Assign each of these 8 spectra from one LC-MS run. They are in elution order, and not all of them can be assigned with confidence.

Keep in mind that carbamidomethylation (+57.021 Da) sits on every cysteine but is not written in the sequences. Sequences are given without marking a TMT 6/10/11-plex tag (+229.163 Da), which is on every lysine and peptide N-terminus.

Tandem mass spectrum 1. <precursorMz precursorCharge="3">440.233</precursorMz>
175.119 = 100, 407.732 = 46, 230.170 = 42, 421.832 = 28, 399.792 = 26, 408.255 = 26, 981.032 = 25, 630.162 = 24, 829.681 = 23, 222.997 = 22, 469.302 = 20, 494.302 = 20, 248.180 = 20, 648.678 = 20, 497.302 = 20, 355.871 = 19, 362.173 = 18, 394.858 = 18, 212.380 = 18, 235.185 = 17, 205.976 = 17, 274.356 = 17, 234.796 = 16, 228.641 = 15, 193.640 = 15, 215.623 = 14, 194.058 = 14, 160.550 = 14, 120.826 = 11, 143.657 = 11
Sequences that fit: no reliable match

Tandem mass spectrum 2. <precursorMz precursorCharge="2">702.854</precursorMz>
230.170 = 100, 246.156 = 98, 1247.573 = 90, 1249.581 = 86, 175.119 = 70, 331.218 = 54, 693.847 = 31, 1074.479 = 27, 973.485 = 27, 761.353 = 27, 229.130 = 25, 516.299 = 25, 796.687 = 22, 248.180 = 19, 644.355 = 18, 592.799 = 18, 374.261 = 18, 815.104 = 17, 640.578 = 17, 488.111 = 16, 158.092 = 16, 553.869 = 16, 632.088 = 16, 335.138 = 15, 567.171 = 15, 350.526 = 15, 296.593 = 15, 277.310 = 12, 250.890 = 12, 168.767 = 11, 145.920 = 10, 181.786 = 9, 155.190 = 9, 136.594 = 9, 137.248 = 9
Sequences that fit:
1. TANQGNGTGEAR (confidence 80%)
Explained peaks: 175.12 [y1] | 246.16 [y2] | 761.35 [y8] | 1074.48 [y11] | 331.22 [b1] | 516.30 [b3] | 644.36 [b4] | 973.49 [b8] | 158.09 [y1-17] | 229.13 [y2-17] | 374.26 [a2] | 693.85 [p-18(2+)] | 230.17 [cleaved tag]

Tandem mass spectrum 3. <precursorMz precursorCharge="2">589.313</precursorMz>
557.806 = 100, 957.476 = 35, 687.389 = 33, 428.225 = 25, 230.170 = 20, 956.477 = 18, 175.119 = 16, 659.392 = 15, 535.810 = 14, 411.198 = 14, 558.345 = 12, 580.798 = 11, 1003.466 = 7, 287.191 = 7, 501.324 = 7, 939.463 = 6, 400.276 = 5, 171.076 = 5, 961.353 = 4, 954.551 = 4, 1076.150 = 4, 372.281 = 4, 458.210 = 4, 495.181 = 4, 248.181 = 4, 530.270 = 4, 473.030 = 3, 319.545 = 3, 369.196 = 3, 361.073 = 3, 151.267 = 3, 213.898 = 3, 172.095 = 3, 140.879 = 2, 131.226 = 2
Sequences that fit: unknown

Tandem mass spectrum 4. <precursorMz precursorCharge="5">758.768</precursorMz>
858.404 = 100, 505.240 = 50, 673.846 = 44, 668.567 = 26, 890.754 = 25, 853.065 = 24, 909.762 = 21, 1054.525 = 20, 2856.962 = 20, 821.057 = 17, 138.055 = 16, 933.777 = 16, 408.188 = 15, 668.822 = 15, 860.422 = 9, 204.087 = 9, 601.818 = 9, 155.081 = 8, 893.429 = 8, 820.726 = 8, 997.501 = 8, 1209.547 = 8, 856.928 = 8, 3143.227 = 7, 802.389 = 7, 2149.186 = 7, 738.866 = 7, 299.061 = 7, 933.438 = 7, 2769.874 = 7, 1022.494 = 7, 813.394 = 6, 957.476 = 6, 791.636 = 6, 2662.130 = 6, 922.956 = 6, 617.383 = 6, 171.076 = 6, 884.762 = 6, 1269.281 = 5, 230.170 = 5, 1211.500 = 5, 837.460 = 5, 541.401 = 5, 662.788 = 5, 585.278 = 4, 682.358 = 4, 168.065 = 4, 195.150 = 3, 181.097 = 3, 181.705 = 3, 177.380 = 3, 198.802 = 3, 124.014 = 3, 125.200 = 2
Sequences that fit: none found

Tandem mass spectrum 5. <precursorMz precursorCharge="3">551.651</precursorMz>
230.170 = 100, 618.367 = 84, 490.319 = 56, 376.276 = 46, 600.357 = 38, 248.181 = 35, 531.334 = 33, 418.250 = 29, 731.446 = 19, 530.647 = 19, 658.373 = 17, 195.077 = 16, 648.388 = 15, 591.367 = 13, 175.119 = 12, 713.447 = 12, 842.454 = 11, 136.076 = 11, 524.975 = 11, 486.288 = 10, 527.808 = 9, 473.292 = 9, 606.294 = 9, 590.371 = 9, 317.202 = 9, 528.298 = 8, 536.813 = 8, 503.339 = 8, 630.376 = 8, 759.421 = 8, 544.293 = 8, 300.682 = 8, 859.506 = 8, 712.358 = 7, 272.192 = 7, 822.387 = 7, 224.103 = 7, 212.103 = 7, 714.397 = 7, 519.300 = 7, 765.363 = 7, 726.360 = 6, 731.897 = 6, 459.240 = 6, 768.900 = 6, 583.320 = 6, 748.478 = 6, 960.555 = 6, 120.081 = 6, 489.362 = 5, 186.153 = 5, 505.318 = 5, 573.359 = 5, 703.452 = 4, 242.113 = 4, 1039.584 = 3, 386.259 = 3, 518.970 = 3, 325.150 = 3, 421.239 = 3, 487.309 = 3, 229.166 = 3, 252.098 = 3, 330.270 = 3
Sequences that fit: no peptide assigned

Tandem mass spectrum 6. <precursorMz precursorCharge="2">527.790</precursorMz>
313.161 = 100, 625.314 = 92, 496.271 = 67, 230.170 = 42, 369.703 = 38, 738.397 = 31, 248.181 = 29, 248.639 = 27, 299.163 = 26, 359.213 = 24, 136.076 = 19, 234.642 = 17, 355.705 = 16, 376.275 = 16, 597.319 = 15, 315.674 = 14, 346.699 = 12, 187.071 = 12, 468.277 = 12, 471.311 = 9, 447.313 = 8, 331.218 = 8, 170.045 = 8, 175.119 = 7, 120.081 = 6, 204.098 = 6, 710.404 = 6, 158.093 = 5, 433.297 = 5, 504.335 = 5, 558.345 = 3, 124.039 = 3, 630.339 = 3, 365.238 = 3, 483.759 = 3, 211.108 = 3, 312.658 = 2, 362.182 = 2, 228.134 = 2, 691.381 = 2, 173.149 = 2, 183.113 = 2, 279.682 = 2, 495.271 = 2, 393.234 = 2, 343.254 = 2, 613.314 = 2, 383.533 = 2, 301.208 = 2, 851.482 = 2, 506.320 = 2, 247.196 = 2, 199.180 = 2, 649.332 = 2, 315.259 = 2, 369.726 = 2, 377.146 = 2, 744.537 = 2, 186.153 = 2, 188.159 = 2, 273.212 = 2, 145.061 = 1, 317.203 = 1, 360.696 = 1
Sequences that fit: unknown

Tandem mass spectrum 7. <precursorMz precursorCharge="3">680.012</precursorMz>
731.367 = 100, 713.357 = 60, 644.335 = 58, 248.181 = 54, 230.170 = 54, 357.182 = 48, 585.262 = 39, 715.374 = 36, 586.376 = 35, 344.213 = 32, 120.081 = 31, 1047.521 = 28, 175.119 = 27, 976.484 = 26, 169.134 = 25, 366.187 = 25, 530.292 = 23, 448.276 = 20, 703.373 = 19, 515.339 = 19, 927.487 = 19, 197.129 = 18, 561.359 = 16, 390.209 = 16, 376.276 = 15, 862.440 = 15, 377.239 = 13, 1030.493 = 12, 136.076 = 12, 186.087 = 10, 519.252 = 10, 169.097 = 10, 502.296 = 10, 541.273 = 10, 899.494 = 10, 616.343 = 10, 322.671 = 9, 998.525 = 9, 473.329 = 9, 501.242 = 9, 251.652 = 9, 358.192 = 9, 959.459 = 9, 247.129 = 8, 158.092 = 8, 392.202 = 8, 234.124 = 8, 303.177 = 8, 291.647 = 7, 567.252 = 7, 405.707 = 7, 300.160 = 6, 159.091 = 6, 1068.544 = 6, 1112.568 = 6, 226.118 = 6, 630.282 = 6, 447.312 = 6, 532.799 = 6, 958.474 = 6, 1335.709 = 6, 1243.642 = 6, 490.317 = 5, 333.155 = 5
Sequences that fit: none found

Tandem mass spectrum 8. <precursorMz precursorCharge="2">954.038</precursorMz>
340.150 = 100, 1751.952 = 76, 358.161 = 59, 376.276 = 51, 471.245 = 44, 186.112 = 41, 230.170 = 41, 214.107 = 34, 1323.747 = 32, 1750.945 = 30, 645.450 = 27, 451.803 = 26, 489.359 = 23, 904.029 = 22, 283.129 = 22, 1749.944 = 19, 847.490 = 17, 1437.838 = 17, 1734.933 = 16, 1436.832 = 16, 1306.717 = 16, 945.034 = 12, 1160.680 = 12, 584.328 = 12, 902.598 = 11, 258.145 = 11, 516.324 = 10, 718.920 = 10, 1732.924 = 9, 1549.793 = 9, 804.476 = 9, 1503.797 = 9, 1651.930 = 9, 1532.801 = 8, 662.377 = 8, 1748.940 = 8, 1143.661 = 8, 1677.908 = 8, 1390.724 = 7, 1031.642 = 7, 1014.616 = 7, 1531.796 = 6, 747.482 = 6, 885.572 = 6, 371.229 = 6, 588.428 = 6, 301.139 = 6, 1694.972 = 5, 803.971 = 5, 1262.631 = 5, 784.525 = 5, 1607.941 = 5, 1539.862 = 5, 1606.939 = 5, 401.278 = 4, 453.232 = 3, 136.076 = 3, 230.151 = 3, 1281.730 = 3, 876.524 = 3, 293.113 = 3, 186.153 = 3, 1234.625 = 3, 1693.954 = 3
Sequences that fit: unassigned

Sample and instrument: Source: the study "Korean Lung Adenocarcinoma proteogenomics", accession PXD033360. Species: Homo sapiens. Recorded for this sample: material: lung tissue; clinical group: never-smoker lung adenocarcinoma without EGFR or ALK alteration; extract: tryptic peptides, high-pH reversed-phase fraction, global proteome; fraction: 12. Proteins were cut into peptides with trypsin. MS instrument: Q Exactive | fragmentation: HCD.